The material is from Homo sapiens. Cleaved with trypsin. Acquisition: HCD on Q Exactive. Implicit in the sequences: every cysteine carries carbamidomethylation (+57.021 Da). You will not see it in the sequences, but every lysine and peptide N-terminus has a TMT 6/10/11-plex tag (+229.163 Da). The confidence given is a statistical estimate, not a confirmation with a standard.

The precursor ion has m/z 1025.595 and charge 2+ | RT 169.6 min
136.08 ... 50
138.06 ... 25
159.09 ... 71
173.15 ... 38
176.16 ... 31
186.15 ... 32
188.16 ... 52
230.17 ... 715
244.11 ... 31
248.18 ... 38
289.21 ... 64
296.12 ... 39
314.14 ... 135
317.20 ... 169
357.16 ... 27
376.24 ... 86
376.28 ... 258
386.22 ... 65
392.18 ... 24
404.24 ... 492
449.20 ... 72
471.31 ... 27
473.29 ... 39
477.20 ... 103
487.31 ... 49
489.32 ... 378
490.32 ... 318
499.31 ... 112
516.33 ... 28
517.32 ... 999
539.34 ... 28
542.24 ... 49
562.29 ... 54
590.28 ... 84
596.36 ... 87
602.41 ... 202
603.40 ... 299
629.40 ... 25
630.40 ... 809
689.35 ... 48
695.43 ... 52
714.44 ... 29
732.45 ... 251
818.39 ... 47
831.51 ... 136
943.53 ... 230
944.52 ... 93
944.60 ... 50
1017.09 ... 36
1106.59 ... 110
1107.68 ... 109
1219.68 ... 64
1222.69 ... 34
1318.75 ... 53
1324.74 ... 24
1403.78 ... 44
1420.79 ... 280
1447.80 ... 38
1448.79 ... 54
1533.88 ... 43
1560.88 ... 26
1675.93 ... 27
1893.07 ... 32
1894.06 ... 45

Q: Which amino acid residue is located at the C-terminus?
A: It is lysine (K).

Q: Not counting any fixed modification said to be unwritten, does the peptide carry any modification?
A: No, nothing to report.

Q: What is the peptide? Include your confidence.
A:
  SSLLPTDYLVEINK | firm, 99%

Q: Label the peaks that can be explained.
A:
- 136.08: immonium Y
- 230.17: tag ion
- 289.21: a1
- 296.12: internal PTD-H2O
- 314.14: internal PTD
- 317.20: b1
- 376.24: a2
- 376.28: y1
- 386.22: b2-H2O
- 392.18: internal DYL
- 404.24: b2
- 473.29: y2-NH3
- 477.20: internal PTDY
- 489.32: a3
- 490.32: y2
- 499.31: b3-H2O
- 517.32: b3
- 590.28: internal PTDYL
- 602.41: a4
- 603.40: y3
- 630.40: b4
- 689.35: internal PTDYLV
- 714.44: y4-H2O
- 732.45: y4
- 831.51: y5
- 943.53: b7
- 944.60: y6
- 1017.09: precursor-NH3^2+
- 1106.59: b8
- 1219.68: b9
- 1222.69: y8
- 1318.75: b10
- 1403.78: y10-NH3
- 1420.79: y10
- 1447.80: b11
- 1448.79: b11 M+1
- 1533.88: y11
- 1560.88: b12

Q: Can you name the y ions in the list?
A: y1, y2, y3, y4, y5, y6, y8, y10 and y11.

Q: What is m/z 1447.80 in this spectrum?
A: At m/z 1447.80 the ion is b11, which denotes the first 11 residues (SSLLPTDYLVE), charge 1+.

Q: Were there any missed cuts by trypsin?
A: It has none.

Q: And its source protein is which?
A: Utrophin (UTRN, P46939), residues 1865 to 1878.